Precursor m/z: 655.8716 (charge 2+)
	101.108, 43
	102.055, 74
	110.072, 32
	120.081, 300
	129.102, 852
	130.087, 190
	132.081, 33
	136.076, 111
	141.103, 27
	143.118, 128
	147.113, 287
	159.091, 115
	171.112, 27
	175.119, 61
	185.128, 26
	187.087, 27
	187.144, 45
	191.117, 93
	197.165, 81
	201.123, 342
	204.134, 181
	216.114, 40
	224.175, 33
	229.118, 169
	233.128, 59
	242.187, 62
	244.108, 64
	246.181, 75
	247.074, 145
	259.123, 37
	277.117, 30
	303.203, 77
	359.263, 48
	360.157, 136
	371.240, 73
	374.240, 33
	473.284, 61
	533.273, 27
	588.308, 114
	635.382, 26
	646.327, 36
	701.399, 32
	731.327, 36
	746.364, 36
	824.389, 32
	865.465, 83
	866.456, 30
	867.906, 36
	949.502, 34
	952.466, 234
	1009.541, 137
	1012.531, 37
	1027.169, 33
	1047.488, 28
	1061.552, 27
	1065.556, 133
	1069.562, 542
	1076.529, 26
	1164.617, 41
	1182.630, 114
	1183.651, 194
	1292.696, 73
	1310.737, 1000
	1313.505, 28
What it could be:
  KLGFTEFELVK (prob. 99%)
Mass error: +0.3 ppm
Share of listed intensity explained: 57%
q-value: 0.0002
Protein match: arginine kinase (Argk3, Q9VF23)
Position in protein: 424-434
Organism: Drosophila melanogaster
Annotation:
	101.108, 43 <a1>
	102.055, 74 <immonium E>
	110.072, 32 <unassigned>
	120.081, 300 <immonium F>
	129.102, 852 <y1-H2O>
	130.087, 190 <y1-NH3>
	132.081, 33 <unassigned>
	136.076, 111 <unassigned>
	141.103, 27 <unassigned>
	143.118, 128 <unassigned>
	147.113, 287 <y1>
	159.091, 115 <unassigned>
	171.112, 27 <unassigned>
	175.119, 61 <unassigned>
	185.128, 26 <unassigned>
	187.087, 27 <unassigned>
	187.144, 45 <unassigned>
	191.117, 93 <unassigned>
	197.165, 81 <unassigned>
	201.123, 342 <unassigned>
	204.134, 181 <unassigned>
	216.114, 40 <unassigned>
	224.175, 33 <b2-H2O>
	229.118, 169 <unassigned>
	233.128, 59 <unassigned>
	242.187, 62 <b2>
	244.108, 64 <unassigned>
	246.181, 75 <y2>
	247.074, 145 <unassigned>
	259.123, 37 <unassigned>
	277.117, 30 <unassigned>
	303.203, 77 <unassigned>
	359.263, 48 <y3>
	360.157, 136 <unassigned>
	371.240, 73 <unassigned>
	374.240, 33 <unassigned>
	473.284, 61 <unassigned>
	533.273, 27 <unassigned>
	588.308, 114 <unassigned>
	635.382, 26 <y5>
	646.327, 36 <unassigned>
	701.399, 32 <unassigned>
	731.327, 36 <unassigned>
	746.364, 36 <unassigned>
	824.389, 32 <unassigned>
	865.465, 83 <y7>
	866.456, 30 <unassigned>
	867.906, 36 <unassigned>
	949.502, 34 <unassigned>
	952.466, 234 <b8>
	1009.541, 137 <unassigned>
	1012.531, 37 <y8>
	1027.169, 33 <unassigned>
	1047.488, 28 <unassigned>
	1061.552, 27 <unassigned>
	1065.556, 133 <b9>
	1069.562, 542 <y9>
	1076.529, 26 <unassigned>
	1164.617, 41 <b10>
	1182.630, 114 <y10>
	1183.651, 194 <unassigned>
	1292.696, 73 <unassigned>
	1310.737, 1000 <parent>
	1313.505, 28 <unassigned>

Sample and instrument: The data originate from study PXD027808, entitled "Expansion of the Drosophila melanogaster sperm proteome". The sample was obtained from Drosophila melanogaster. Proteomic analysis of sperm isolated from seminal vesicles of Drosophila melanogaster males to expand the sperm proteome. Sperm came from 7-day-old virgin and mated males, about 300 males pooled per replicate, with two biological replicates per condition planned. Sample details: strain: w1118; material: sperm from seminal vesicles; time: 7 days old; medium: cornmeal medium. The proteins were cleaved with trypsin. The mass spectrometer used for acquisition was Q Exactive.